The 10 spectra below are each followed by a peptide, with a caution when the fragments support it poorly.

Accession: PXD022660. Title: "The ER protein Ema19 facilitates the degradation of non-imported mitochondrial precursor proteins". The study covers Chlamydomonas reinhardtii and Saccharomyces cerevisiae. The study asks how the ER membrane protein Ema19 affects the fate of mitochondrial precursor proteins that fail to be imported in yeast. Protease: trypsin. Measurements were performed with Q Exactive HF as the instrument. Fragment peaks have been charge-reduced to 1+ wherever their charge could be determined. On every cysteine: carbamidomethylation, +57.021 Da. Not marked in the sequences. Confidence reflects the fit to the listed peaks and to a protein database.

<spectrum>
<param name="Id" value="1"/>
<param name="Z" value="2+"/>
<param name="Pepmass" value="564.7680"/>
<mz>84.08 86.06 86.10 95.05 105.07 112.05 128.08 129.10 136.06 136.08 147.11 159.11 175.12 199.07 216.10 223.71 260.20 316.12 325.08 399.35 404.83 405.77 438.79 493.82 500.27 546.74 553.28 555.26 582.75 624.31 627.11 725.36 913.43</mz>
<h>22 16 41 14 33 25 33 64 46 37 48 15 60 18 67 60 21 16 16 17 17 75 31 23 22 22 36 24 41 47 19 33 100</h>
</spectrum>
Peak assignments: 175.12 y_1 +R, 553.28 y_5, 624.31 y_6 +A, 725.36 y_7 +T, 913.43 y_9 +ST, 216.10 b_2 +SQ, 199.07 b_2-NH3, 136.08 immonium Y
Peptide call: SQSTTAGAYSR
Confidence: 90%
Mass error: +0.6 ppm
Intensity explained: 34%
Bond coverage: 5 of 10
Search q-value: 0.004
Precursor neutral mass: 1127.521 Da

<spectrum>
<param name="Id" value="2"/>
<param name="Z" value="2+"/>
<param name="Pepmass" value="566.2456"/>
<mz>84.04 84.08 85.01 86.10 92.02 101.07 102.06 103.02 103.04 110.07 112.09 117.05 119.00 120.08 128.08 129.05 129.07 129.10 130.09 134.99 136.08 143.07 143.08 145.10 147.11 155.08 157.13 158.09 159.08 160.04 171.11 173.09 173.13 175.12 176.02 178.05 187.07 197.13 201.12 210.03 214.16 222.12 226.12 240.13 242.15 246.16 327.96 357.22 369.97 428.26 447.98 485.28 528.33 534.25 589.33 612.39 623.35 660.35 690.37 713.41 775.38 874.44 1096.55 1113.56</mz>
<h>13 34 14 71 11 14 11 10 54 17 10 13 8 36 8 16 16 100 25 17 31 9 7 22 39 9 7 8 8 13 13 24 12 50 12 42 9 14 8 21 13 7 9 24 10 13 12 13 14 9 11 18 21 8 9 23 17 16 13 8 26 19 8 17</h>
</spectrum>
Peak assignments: -
Peptide call: no peptide assigned
Precursor neutral mass: 1130.477 Da

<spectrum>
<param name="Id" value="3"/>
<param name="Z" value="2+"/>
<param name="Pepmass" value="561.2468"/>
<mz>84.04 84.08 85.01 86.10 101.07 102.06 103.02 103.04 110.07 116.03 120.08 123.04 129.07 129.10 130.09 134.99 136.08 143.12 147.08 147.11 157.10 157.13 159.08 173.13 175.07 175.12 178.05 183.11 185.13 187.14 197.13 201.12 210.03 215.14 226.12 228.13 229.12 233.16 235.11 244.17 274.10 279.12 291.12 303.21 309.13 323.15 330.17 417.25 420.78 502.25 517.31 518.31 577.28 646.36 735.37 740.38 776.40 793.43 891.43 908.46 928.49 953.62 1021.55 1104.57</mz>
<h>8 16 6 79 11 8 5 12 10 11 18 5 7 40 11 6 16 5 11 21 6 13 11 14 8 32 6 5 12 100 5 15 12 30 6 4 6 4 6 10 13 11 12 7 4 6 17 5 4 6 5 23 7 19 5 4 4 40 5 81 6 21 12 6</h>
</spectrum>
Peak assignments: -
Peptide call: unidentified
Precursor neutral mass: 1120.479 Da

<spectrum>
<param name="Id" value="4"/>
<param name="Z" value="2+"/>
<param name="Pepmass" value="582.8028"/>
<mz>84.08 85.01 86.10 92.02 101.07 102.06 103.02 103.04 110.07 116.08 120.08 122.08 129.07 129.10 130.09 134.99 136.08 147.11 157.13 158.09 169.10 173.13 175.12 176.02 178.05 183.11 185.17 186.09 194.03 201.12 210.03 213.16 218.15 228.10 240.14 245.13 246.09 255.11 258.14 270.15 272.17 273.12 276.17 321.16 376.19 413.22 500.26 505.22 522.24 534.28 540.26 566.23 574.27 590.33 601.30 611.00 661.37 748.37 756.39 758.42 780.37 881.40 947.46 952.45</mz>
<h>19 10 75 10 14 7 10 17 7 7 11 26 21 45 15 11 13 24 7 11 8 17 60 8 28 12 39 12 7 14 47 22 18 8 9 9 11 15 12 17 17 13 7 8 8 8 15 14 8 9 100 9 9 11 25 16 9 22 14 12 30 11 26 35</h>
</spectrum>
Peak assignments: -
Peptide call: no confident match
Precursor neutral mass: 1163.591 Da

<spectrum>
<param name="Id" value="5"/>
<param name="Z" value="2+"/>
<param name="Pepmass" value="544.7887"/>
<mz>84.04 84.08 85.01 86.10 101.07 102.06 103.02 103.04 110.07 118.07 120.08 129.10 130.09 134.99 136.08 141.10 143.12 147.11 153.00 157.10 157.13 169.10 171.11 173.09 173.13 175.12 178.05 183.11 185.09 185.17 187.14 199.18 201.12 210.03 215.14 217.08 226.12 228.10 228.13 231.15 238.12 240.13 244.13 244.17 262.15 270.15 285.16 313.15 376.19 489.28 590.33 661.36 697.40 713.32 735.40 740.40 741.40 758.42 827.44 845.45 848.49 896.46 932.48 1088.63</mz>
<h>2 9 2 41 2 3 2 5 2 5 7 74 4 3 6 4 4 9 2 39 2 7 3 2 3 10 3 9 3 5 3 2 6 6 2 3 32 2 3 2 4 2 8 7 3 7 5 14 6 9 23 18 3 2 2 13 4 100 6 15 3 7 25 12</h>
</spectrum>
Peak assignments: -
Peptide call: no reliable match
Precursor neutral mass: 1087.563 Da

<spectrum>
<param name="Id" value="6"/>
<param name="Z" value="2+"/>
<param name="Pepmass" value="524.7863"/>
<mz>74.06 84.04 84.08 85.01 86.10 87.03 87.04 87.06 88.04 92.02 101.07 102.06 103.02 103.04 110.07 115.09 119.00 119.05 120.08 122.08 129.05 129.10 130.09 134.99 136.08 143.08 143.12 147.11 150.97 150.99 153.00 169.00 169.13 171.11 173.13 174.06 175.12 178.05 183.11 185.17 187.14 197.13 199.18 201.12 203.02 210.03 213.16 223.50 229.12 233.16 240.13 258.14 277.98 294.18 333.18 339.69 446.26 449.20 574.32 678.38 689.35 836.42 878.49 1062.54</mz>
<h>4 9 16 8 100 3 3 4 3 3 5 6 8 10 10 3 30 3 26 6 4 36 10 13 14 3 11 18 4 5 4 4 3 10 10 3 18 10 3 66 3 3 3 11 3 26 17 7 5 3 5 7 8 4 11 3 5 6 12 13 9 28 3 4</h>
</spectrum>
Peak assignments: 147.11 y_1 +K, 333.18 y_3 +GE, 446.26 y_4 +L, 574.32 y_6 +GA, 689.35 y_7 +D, 836.42 y_8 +F, 213.16 b_2 +VI, 129.10 y_1-H2O, 130.09 y_1-NH3, 258.14 y_2-H2O, 185.17 a_2, 143.12 int LG-CO, 171.11 int LG, 84.04 immonium E-H2O, 84.08 immonium K-NH3, 86.10 immonium L/I, 88.04 immonium D, 102.06 immonium E, 120.08 immonium F
Peptide call: VIFDGALGEK
Confidence: 90%
Mass error: -1.9 ppm
Intensity explained: 56%
Bond coverage: 6 of 9
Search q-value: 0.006
Precursor neutral mass: 1047.558 Da

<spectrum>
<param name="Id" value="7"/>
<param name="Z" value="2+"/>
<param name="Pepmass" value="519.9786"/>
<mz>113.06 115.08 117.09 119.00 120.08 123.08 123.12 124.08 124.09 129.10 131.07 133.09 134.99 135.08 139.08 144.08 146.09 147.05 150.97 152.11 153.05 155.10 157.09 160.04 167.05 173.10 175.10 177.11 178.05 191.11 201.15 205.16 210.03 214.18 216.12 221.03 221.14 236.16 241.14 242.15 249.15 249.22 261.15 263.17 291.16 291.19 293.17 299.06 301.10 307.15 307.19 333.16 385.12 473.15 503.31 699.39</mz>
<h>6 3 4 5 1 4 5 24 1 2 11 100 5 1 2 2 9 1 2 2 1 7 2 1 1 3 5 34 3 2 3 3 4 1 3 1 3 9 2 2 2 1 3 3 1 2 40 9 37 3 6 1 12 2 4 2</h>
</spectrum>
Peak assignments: -
Peptide call: not identified
Precursor neutral mass: 1037.943 Da

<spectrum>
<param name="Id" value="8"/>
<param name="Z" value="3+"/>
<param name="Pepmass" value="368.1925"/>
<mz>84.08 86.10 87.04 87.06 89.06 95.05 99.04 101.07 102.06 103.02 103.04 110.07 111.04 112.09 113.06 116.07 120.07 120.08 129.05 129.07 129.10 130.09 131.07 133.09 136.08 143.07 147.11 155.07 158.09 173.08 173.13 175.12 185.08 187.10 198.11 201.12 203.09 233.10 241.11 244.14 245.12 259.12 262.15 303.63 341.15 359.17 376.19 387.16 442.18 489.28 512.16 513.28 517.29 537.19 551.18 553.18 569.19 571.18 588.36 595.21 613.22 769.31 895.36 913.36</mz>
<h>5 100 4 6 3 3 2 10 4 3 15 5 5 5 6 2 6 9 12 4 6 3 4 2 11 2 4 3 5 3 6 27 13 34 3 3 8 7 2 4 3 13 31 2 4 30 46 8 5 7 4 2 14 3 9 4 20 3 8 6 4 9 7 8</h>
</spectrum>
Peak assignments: -
Peptide call: no peptide assigned
Precursor neutral mass: 1101.556 Da

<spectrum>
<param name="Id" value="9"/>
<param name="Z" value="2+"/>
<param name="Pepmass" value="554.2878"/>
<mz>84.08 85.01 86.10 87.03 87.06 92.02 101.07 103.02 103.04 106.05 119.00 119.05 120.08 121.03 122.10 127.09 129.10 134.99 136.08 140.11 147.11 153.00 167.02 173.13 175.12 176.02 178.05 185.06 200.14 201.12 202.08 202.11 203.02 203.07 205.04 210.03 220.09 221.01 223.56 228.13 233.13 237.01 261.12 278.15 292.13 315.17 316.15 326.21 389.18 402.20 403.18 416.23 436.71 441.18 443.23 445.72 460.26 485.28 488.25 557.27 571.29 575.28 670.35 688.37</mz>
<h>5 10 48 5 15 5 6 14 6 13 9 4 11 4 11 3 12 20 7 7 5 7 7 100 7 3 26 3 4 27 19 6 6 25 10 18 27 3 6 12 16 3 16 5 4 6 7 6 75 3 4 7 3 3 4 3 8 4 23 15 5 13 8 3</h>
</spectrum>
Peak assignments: -
Peptide call: none found
Precursor neutral mass: 1106.561 Da

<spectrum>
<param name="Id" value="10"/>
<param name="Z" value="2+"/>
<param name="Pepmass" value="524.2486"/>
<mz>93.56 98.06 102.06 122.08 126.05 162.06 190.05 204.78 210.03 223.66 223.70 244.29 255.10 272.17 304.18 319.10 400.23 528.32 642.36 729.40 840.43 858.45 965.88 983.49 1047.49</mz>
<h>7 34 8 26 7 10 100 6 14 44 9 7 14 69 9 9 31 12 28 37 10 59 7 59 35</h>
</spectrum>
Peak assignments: 272.17 y_2 +PR, 400.23 y_3 +Q, 528.32 y_4 +K, 642.36 y_5 +N, 729.40 y_6 +S, 858.45 y_7 +E, 190.05 b_1 +[Acetyl]-M[Oxidation], 319.10 b_2 +E, 840.43 y_7-H2O, 255.10 b_2-CH4SO, 162.06 a_1, 1047.49 parent, 102.06 immonium E
Peptide call: [Acetyl]-M[Oxidation]ESNKQPR
Confidence: 99%
Mass error: +1.1 ppm
Intensity explained: 65%
Bond coverage: 6 of 7
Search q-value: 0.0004
Precursor neutral mass: 1046.483 Da